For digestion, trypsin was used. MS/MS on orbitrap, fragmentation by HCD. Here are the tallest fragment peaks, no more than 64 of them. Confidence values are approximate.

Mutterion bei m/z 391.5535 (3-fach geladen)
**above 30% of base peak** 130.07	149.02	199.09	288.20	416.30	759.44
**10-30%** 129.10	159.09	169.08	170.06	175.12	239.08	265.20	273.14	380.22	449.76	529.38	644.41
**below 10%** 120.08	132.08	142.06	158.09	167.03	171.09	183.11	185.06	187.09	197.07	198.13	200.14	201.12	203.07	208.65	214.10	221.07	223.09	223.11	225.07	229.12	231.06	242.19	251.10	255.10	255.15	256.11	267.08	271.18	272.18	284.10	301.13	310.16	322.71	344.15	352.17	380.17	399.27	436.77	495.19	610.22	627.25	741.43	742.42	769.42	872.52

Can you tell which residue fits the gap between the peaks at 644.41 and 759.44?
The spacing comes out at 115.03. That corresponds to aspartate (D), residue mass 115.03.

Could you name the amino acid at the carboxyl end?
R, arginine.

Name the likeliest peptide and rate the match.
NWLDDLKLR
Posterior probability: 0.99

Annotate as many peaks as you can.
416.30,y3
288.20,y2
759.44,y6
159.09,W immonium
175.12,y1
265.20,y4 2+
644.41,y5
273.14,a2
529.38,y4
380.22,y6 2+
322.71,y5 2+
201.12,internal LD-CO
436.77,y7 2+
872.52,y7
344.15,internal LDD
229.12,internal LD
399.27,y3-NH3
200.14,y3-NH3 2+
742.42,y6-NH3
208.65,y3 2+
741.43,y6-H2O
284.10,b2-NH3
271.18,y2-NH3
231.06,internal DD
242.19,internal LK
203.07,internal DD-CO
301.13,b2
627.25,b5-NH3

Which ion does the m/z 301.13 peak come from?
m/z 301.13 represents b2, namely the first 2 residues (NW), charge 1+.

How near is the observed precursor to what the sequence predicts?
Calculated m/z 391.5523 implies an error of +3.2 ppm.

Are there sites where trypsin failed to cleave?
Yes, 1; the enzyme did not cut after K7.

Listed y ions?
y1, y2, y3, y4, y5, y6 and y7.